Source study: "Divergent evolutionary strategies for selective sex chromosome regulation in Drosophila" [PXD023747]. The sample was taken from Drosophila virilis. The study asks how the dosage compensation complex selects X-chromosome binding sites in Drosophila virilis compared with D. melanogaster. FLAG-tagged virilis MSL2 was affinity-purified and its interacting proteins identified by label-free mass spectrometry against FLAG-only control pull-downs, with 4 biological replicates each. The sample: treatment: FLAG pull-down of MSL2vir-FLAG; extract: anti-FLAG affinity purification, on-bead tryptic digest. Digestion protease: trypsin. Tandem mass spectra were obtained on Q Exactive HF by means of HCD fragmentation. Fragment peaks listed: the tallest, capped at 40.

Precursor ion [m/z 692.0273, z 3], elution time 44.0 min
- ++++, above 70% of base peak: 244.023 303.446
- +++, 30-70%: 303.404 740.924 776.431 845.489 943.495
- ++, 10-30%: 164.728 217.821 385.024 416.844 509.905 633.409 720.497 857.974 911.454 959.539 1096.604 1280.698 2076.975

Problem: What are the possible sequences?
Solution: {"TSGNYATVIAHNPDTKKTR": 0.99}

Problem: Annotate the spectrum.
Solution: 633.409: y(5) | 740.924: y(13)++ | 776.431: y(14)++ | 845.489: y(7) | 857.974: y(15)++ | 943.495: y(17)++ | 959.539: y(8) | 1096.604: y(9) | 1280.698: y(11)

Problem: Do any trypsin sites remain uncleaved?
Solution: 2; cleavage was missed after K16 and K17.